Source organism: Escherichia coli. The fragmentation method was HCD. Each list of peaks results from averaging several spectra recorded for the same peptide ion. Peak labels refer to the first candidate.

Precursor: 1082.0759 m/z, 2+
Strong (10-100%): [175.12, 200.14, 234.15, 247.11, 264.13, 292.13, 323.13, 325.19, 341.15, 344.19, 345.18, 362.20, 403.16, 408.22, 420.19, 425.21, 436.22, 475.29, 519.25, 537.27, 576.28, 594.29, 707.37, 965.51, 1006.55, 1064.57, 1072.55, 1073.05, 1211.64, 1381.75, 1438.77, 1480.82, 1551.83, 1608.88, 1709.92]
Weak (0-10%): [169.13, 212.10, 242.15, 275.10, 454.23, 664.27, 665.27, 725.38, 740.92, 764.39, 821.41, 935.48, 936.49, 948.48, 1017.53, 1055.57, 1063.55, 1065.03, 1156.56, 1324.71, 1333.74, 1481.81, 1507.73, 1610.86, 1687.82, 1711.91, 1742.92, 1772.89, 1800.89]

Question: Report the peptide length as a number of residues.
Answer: Its length is 21 residues.

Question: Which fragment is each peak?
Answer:
  965.51 y9
  1438.77 y14
  1211.64 y11
  323.13 b3-H2O
  1064.57 y10
  1608.88 y16
  1709.92 y17
  537.27 b5-H2O
  175.12 y1
  436.22 b4-H2O
  1381.75 y13
  345.18 int(SSGI)
  344.19 int(FVP)
  594.29 b6-H2O
  707.37 b7-H2O
  325.19 int(PNI)
  425.21 y3
  341.15 b3
  821.41 b9-H2O
  212.10 int(PN)
  725.38 b7
  936.49 b10-NH3 13C
  764.39 b8-H2O
  948.48 y9-NH3
  454.23 b4
  935.48 b10-NH3

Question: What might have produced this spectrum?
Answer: EPNITGLGGIFVPSSGIVSYR
How sure: almost certain

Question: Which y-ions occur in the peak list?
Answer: y1, y3, y9, y10, y11, y13, y14, y16 and y17.